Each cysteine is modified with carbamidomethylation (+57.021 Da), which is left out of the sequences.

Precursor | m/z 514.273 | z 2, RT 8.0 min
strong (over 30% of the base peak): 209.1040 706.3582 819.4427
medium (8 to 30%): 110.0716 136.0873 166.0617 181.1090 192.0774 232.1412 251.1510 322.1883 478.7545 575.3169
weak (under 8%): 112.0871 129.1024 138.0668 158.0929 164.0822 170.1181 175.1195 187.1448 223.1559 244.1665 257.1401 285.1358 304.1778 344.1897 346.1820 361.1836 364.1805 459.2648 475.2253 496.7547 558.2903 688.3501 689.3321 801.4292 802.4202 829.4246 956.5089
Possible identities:
1. AHLMK[hydroxyisobutyryl]EGR - probable
Modified residues: hydroxyisobutyrylation on K5
Molecular formula: C43H74N14O13S
Calculated mass: 1026.5280 Da
Intensity explained: 84%
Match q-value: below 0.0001
Protein: Protein phosphatase 3 catalytic subunit alpha (Ppp3ca, P63328)
Protein positions: 48-55
Measured neutral mass: 1026.531 Da
Stretches of unproven order: none
Fragment annotation:
- y1, 175.1195
- y2, 232.1412
- y3, 361.1836
- y4, 575.3169
- y5, 706.3582
- y6, 819.4427
- y7, 956.5089
- y7 2+, 478.7545
- b2, 209.1040
- b3, 322.1883
- y1-NH3, 158.0929
- y4-NH3, 558.2903
- y5-H2O, 688.3501
- y5-NH3, 689.3321
- y6-H2O, 801.4292
- y6-NH3, 802.4202
- b3-H2O, 304.1778
- a2, 181.1090
- internal HL-CO, 223.1559
- internal HL, 251.1510
- internal MK[hydroxyisobutyryl], 346.1820
- internal LMK[hydroxyisobutyryl], 459.2648
- internal MK[hydroxyisobutyryl]E, 475.2253
- immonium H, 110.0716
- immonium R-NH3, 112.0871

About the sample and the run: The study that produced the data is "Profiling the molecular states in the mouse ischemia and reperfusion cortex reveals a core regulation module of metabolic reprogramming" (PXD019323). Species: Mus musculus. The peptides result from digestion with trypsin. The instrument was Q Exactive Plus, and the fragmentation method was HCD.